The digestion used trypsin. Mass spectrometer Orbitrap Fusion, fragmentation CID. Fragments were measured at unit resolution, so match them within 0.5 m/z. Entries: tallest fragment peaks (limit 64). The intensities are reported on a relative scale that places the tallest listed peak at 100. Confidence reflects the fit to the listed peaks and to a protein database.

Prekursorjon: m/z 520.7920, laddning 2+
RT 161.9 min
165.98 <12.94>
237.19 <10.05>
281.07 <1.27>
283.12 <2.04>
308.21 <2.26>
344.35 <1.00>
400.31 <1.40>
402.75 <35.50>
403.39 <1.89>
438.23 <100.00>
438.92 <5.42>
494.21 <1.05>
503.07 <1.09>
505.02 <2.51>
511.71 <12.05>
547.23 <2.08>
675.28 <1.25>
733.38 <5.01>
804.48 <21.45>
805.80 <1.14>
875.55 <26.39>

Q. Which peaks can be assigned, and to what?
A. 165.98 y1, 237.19 y2, 308.21 y3, 400.31 b2, 547.23 b3, 733.38 b4, 804.48 b5, 875.55 b6, 511.71 prec-H2O^2

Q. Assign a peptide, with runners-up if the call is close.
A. [+229.1629]-AVFWAAF
Probability: 99%
Also possible: n/a

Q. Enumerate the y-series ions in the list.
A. y1, y2 and y3.

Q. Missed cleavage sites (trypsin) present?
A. Zero missed sites.